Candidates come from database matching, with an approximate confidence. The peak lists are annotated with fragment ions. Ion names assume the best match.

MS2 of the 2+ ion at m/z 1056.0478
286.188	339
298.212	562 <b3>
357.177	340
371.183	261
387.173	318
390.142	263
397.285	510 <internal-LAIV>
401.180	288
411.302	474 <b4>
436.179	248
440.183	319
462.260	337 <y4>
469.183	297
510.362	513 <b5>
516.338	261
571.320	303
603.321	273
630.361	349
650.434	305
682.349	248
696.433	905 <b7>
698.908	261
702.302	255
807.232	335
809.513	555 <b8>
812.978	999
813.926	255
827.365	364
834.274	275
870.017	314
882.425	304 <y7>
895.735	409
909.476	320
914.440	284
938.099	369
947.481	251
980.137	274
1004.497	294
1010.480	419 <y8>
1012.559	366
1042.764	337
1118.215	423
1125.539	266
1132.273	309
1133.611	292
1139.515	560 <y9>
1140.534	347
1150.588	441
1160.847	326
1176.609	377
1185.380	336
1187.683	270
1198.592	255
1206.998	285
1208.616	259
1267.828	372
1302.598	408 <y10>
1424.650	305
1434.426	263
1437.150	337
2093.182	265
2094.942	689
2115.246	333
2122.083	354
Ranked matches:
#1 LLAIVADLYEQEQYSDLK: 0.99
Modified residues: none
Calculated monoisotopic mass: 2110.0834 Da
Error: -1.1 ppm
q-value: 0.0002
Source protein: Rabankyrin-5 (ANKFY1, Q9P2R3)
Protein positions: 54-71
Protein's organism: Homo sapiens
Residues whose order the peaks leave open: L1-A3, A6-D7, E12-Y14, S15-K18

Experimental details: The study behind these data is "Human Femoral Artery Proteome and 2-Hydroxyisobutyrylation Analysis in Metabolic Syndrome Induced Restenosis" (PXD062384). The origin of the sample is Homo sapiens. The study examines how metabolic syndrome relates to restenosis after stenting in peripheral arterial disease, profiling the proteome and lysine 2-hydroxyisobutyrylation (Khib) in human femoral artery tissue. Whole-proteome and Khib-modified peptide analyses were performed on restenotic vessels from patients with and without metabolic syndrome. Proteolysis was carried out with trypsin. MS used: timsTOF Pro. Fragment peaks have been charge-reduced to 1+ wherever their charge could be determined.